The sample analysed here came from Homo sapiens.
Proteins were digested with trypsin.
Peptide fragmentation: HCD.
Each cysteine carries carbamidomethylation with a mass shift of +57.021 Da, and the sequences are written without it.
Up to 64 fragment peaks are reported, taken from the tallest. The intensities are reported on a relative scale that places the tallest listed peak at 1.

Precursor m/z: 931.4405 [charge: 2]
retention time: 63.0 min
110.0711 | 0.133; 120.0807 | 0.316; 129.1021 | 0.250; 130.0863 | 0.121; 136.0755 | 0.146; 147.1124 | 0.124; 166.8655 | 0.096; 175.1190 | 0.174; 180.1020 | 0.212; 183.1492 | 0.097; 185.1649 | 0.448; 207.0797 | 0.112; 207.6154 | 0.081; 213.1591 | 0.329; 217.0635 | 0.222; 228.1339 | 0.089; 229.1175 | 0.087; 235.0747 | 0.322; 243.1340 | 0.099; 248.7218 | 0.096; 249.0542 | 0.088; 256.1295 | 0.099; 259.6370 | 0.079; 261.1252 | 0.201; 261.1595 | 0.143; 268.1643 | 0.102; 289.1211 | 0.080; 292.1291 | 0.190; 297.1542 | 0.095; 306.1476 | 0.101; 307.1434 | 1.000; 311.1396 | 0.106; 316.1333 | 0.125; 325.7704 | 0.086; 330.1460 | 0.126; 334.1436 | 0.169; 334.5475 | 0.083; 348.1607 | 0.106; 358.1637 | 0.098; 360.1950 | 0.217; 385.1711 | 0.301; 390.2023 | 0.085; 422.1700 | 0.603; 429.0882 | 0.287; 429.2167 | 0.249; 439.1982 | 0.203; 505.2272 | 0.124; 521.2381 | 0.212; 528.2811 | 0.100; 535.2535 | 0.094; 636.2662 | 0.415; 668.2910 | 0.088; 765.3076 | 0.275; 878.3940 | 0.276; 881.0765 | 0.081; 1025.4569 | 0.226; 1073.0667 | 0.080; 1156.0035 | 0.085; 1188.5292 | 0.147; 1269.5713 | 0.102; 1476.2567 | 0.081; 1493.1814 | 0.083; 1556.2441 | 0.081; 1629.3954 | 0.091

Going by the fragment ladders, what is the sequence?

The precursor m/z of 931.4405 at charge 2+ translates to a neutral mass of 1860.866 Da.

For the y series, read from the C-terminus and start from water plus a proton (19.018):
y1 147.1124: +128.0946 = K
y2 307.1434: +160.0310 = C(+57.02)
y3 422.1700: +115.0266 = D
y4 521.2381: +99.0681 = V
y5 636.2662: +115.0281 = D
y6 765.3076: +129.0414 = E
y7 878.3940: +113.0864 = L/I
y8 1025.4569: +147.0629 = F
y9 1188.5292: +163.0723 = Y
From the last y ion to the whole peptide (MH+): 673.34 = a gap (residues unknown)

b ions read from the N-terminal end; the starting point is a proton (1.007):
b2 213.1591: +212.1518 = a mass that would fit L/I + V
b3 360.1950: +147.0359 = M(+15.99)

Given the precursor mass, the b ion at 360.1950 and the y ion at 1188.5292 break bonds that are 314.16 apart: a mass that would fit K + W, or Q + W

Putting the steps together: [gap 212.1518]M(ox)[gap 314.16]YFLEDVDCK. This is not a full sequence. I and L are not distinguished.

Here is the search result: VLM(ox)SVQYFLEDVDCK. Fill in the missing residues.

VL accounts for the 212.1518 gap (calc. 212.152).
SVQ accounts for the 314.16 gap (calc. 314.159).
Total: 1860.864 Da calculated, 1860.866 Da from the precursor.

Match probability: 99%
Labelled peaks: {"307.1434": "y2", "422.1700": "y3", "185.1649": "a2", "636.2662": "y5", "213.1591": "b2", "235.0747": "internal M(ox)S", "120.0807": "immonium F", "878.3940": "y7", "765.3076": "y6", "129.1021": "y1-H2O", "429.2167": "b4-H2O", "1025.4569": "y8", "217.0635": "internal M(ox)S-H2O", "360.1950": "b3", "521.2381": "y4", "439.1982": "internal QYF", "261.1252": "internal LM(ox)", "292.1291": "internal QY", "334.1436": "internal M(ox)SV", "1188.5292": "y9", "136.0755": "immonium Y", "261.1595": "internal FL", "330.1460": "internal LM(ox)S-H2O", "316.1333": "internal M(ox)SV-H2O", "147.1124": "y1", "505.2272": "internal FLED", "130.0863": "y1-NH3", "207.0797": "internal M(ox)S-CO", "348.1607": "internal LM(ox)S", "311.1396": "internal YF", "528.2811": "b5-H2O", "243.1340": "internal LE", "228.1339": "internal VQ", "390.2023": "internal FLE"}